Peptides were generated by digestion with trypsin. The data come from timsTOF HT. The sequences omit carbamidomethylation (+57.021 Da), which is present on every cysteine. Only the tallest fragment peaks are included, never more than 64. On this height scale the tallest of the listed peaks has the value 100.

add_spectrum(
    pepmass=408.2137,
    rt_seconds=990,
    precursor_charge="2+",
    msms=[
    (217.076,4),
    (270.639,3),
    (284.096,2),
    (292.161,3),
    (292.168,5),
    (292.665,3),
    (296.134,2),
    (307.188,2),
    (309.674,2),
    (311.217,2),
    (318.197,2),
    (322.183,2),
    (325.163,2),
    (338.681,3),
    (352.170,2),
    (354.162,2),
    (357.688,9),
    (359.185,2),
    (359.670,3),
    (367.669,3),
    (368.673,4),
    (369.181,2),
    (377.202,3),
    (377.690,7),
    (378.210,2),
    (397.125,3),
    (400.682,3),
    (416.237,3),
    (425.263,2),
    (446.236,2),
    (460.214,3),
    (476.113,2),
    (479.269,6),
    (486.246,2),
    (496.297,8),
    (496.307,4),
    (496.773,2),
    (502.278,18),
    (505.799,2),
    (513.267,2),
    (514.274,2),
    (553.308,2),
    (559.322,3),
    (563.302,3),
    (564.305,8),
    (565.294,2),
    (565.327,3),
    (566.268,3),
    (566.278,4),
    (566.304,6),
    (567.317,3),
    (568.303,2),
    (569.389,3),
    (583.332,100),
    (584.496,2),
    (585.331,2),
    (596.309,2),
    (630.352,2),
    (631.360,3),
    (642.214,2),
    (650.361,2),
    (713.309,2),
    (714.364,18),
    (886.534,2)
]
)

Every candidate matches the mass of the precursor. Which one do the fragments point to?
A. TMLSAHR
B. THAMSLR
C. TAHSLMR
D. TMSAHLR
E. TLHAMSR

Option D: TMSAHLR. Matched b and y fragment ions: 4 for A, 2 for B, 2 for C, 6 for D and 2 for E.

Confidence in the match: 95%
Fragment assignments: 583.332 [y5+] | 714.364 [y6+] | 357.688 [y6++] | 496.297 [y4+] | 566.304 [y5-NH3+] | 479.269 [y4-NH3+] | 292.168 [y5++] | 565.327 [y5-H2O+] | 425.263 [y3+] | 296.134 [internal SAH]